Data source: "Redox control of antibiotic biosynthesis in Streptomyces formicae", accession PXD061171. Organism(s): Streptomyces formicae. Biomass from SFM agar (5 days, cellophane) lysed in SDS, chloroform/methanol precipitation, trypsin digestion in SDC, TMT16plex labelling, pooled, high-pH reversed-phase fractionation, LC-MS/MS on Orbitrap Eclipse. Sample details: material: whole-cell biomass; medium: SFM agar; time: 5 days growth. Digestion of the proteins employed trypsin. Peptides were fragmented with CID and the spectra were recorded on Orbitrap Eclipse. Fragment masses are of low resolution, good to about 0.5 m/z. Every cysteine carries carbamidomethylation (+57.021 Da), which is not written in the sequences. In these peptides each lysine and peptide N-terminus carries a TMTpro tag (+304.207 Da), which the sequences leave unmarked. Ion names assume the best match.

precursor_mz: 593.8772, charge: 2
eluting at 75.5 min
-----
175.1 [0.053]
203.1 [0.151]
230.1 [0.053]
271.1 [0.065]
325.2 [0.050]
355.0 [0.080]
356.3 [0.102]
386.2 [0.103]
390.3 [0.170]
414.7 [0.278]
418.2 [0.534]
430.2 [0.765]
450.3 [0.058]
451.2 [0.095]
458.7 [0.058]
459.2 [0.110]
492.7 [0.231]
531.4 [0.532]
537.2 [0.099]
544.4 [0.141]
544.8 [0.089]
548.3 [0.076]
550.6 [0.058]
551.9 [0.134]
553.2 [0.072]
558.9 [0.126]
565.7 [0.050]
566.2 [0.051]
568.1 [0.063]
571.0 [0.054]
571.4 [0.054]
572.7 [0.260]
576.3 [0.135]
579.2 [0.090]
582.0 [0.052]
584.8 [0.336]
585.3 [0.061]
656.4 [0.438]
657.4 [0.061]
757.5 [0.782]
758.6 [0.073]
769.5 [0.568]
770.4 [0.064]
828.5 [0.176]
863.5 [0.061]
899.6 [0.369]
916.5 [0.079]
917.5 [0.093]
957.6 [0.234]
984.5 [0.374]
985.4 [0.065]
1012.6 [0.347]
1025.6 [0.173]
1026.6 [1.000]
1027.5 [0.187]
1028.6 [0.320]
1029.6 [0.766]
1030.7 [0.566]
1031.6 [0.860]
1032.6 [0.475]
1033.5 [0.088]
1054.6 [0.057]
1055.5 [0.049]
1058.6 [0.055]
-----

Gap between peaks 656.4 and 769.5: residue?
Gap of 113.1 observed, consistent with residue mass 113.1 for leucine or isoleucine (L/I).

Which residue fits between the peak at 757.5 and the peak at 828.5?
The spacing of 71.0 matches alanine (A), whose residue mass is 71.0.

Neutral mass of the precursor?
Neutral mass = 2 × (m/z − 1.00728) = 1185.740 Da.

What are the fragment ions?
175.1 = y1 +R | 430.2 = y4 +AAL | 656.4 = y6 +PE | 769.5 = y7 +L | 418.2 = b1 +L | 531.4 = b2 +L | 757.5 = b4 +PE | 828.5 = b5 +A | 899.6 = b6 +A | 1012.6 = b7 +L | 390.3 = a1 | 584.8 = precursor-H2O++ | 657.4 = y6 iso1 | 758.6 = b4 iso1 | 770.4 = y7 iso1

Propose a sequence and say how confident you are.
LLPEAALR [95%]

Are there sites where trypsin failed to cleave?
Zero.

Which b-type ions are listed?
b1, b2, b4, b5, b6 and b7.

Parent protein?
Uncharacterized protein (KY5_3641c, A0A291QAE1), residues 148 to 155; the same sequence is also encoded elsewhere (other genes: 1).